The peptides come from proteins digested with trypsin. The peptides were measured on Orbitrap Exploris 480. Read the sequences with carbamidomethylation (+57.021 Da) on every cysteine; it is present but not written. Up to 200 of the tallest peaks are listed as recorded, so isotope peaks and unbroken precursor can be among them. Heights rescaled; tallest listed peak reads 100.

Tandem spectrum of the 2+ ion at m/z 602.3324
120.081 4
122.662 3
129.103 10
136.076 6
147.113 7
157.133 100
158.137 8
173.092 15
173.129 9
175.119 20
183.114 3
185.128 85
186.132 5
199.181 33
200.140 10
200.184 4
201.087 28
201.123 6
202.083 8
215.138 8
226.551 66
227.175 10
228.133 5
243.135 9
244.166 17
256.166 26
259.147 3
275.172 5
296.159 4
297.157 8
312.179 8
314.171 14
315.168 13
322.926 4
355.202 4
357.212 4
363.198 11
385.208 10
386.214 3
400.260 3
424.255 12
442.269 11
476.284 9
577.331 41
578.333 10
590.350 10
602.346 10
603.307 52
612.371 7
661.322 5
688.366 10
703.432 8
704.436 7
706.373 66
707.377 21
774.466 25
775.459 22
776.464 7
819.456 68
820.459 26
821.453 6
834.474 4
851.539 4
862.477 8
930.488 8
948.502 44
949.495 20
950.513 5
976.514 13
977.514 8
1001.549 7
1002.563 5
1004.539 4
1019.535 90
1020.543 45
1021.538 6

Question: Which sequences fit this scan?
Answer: ALAELETLSTR [confident, 99%]

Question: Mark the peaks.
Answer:
ion	m/z
a2	157.13
a2 M+1	158.14
internal-AE-CO	173.09
internal-LS-CO	173.13
y1	175.12
internal-LS-H2O	183.11
b2	185.13
b2 M+1	186.13
internal-AE	201.09
internal-LS	201.12
internal-TL	215.14
internal-EL	243.14
b3	256.17
internal-LAE-H2O	296.16
internal-LAE	314.17
a4	357.21
y3	363.20
b4	385.21
b4 M+1	386.21
y4	476.28
y5	577.33
y5 M+1	578.33
y6-H2O	688.37
y6	706.37
y6 M+1	707.38
y7	819.46
y7 M+1	820.46
y8-H2O	930.49
y8	948.50
y9	1019.54
y9 M+1	1020.54
y9 M+2	1021.54

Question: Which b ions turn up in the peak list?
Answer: b2, b3 and b4.

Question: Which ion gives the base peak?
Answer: m/z 157.133: a2, the first 2 residues (AL), charge 1+, minus CO.